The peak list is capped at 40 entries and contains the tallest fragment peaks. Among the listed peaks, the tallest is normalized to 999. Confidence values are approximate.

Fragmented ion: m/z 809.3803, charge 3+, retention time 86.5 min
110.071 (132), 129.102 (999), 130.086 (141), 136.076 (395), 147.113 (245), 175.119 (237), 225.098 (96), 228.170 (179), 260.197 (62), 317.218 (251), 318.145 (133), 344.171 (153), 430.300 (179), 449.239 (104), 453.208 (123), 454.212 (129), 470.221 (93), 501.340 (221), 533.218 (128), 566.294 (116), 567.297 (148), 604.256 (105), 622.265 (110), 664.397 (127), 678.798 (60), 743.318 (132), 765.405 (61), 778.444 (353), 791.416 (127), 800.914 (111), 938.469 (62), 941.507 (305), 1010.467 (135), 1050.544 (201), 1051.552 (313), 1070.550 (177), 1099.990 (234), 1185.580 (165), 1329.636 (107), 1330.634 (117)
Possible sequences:
  VKIEGHC[+57.0215]DASGSDEYNYALGLK (very high, 99%)
Monoisotopic mass: 2425.1220 Da | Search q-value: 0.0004 | Order not fixed by the main ion series: V1-K2, I3-D8, G11-S12
Ions assigned: 110.071 [H immonium] | 129.102 [y(1)-H2O] | 130.086 [y(1)-NH3] | 136.076 [Y immonium] | 147.113 [y(1)] | 228.170 [b(2)] | 260.197 [y(2)] | 317.218 [y(3)] | 430.300 [y(4)] | 470.221 [b(8)++] | 501.340 [y(5)] | 664.397 [y(6)] | 678.798 [b(13)++] | 743.318 [b(14)++] | 778.444 [y(7)] | 941.507 [y(8)] | 1010.467 [b(9)] | 1070.550 [y(9)] | 1099.990 [y(20)++] | 1185.580 [y(10)] | 1329.636 [y(12)] | 1330.634 [y(12) iso1]

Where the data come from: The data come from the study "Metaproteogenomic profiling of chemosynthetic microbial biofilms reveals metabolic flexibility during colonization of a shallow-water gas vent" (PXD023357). Recorded for this sample: organism: microbial mat metagenome (Epsilon- and Gammaproteobacteria); material: filamentous microbial biofilm; setting: shallow-water marine gas vent, about 3 m depth; extract: total protein, Laemmli buffer and urea, in-gel trypsin digest; method: label-free nanoLC-MS/MS, C18, Q Exactive HF, data-dependent acquisition. The protease here was trypsin.